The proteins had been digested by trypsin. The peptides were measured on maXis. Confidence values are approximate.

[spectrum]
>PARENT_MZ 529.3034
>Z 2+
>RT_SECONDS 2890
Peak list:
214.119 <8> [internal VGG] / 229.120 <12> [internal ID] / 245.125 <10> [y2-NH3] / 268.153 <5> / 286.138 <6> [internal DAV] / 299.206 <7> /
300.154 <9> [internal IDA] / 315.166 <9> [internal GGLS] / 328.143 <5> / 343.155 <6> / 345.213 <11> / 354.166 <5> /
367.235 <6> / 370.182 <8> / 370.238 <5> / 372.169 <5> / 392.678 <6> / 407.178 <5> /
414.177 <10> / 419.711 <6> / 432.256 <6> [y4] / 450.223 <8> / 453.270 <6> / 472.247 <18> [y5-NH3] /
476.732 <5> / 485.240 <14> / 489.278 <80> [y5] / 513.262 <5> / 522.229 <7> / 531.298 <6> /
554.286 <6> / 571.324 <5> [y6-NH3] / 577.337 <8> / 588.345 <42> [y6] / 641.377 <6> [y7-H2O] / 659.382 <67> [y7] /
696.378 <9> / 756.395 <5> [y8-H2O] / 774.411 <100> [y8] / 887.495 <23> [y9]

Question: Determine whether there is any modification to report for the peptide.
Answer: None.

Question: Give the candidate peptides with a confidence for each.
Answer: GLIDAVGGLSR
P(correct): 0.99